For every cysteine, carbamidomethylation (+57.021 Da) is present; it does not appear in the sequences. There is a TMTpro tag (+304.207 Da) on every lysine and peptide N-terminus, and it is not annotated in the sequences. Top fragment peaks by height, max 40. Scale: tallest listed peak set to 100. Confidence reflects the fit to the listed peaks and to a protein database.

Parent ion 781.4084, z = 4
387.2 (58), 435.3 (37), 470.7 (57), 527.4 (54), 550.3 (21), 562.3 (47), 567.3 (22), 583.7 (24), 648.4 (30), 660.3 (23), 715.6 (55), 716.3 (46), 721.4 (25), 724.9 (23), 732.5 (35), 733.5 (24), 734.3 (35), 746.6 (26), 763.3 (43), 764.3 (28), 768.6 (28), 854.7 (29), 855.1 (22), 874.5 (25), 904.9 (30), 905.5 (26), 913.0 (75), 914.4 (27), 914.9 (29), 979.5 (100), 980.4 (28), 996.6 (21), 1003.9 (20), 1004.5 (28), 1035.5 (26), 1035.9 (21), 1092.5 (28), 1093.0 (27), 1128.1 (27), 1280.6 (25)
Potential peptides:
* AADIGHALIEGDLLDVVHPAPPDDPDR 0.99
Elemental formula: C131[13C]7H217N35[15N]2O45 | Monoisotopic mass: 3121.6005 Da | Precursor error: +1.3 ppm | Matched intensity: 59% | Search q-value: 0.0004 | Protein match: Uncharacterized protein (KY5_6839c, A0A291QK02) | Position in protein: 35-61 | Protein's organism: Streptomyces formicae
Peak assignments: 387.2 -> y3, 435.3 -> b6(2+), 470.7 -> b7(2+), 527.4 -> b8(2+), 562.3 -> b3, 583.7 -> b9(2+), 648.4 -> b10(2+), 715.6 -> y13(2+) or b18(3+), 732.5 -> b5, 734.3 -> b12(2+), 854.7 -> y24(3+), 904.9 -> b15(2+), 913.0 -> b24(3+), 914.9 -> y17(2+), 979.5 -> y9, 980.4 -> y9 M+1, 1004.5 -> b17(2+), 1035.5 -> y19(2+), 1092.5 -> y20(2+)

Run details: Sampled organism(s): Streptomyces formicae. The protease here was trypsin. Spectra were acquired by CID fragmentation; the instrument was Orbitrap Eclipse. Expect fragment mass errors of up to 0.5 m/z.